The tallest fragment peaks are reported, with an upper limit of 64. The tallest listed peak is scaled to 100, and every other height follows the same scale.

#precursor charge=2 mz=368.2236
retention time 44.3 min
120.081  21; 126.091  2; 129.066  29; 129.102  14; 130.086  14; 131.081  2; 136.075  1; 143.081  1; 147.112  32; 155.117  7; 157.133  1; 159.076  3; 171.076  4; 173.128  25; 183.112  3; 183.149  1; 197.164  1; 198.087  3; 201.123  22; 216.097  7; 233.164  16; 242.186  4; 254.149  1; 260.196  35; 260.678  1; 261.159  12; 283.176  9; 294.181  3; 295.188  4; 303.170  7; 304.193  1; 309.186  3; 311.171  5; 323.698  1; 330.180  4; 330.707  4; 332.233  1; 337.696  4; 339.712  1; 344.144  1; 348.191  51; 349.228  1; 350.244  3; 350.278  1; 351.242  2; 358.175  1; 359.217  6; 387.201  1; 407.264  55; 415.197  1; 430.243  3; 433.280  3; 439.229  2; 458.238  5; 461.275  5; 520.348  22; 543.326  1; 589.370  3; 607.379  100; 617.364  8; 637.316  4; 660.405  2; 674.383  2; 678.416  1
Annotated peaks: y5 = 607.379; y3 = 407.264; internal-SLF = 348.191; y2 = 260.196; y1 = 147.112; b2 = 129.066; internal-SL-CO = 173.128; y4 = 520.348; internal-SL = 201.123; Imm-F = 120.081; internal-LF-CO = 233.164; y1-NH3 = 130.086; y1-H2O = 129.102; internal-LF = 261.159; b3 = 216.097; parent-H2O++ = 359.217; b5-H2O = 458.238; b4-H2O = 311.171; internal-SLFI = 461.275; internal-SLF-H2O = 330.180; y6-H2O++ = 330.707; y5-H2O++ = 295.188; y2-H2O = 242.186; internal-SL-H2O = 183.112; y5-H2O = 589.370; b3-H2O = 198.087; internal-AS = 159.076; internal-AS-CO = 131.081; y6-H2O = 660.405; y6 = 678.416; y4++ = 260.678; y5++ = 304.193; y6++ = 339.712
Proposed sequence: GASLFIK
Posterior probability: 99%
Next best: nothing close
Modifications: none
Calculated monoisotopic mass: 734.4327 Da
Mass error: -0.0 ppm
Matched intensity: 86%
Cleavages seen: 6 of 6
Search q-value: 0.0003
Protein's organism: Candida albicans
Neutral mass: 734.433 Da

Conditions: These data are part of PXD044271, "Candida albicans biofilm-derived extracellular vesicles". Sample species: Candida albicans. Sample details: strain: SC5314; material: biofilm-derived extracellular vesicles; medium: RPMI 1640 with HEPES; time: 48 h biofilm growth. For digestion, trypsin was used. Spectrometer: Q Exactive HF.